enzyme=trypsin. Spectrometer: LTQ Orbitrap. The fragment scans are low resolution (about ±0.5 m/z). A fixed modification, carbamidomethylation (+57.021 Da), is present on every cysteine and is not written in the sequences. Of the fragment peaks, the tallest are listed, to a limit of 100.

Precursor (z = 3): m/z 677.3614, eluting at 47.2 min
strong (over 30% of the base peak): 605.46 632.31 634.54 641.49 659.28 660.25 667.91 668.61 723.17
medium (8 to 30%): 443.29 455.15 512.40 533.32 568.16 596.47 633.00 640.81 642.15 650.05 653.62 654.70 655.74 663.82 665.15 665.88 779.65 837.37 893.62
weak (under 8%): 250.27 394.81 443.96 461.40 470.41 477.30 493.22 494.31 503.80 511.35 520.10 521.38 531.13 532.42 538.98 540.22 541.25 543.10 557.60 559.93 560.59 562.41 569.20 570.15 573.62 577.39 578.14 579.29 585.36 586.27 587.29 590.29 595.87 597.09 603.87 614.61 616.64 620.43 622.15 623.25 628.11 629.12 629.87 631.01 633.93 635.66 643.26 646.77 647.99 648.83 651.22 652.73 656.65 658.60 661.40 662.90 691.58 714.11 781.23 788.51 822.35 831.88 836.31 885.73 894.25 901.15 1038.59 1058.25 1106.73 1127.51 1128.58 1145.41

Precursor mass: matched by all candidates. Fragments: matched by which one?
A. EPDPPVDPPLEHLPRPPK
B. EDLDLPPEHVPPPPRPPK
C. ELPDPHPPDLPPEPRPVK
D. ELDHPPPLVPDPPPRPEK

B = EDLDLPPEHVPPPPRPPK. b and y ions matched in the spectrum: 3 for A, 15 for B, 8 for C and 6 for D.

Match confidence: near certain, 99%
Labelled peaks: 723.17 is y13(2+), 634.54 is y17(3+), 779.65 is y14(2+), 443.29 is y8(2+), 455.15 is b4-18, 568.16 is b5-18, 893.62 is y16(2+), 596.47 is b16(3+) or y16(3+), 788.51 is y7, 586.27 is b5, 1145.41 is b10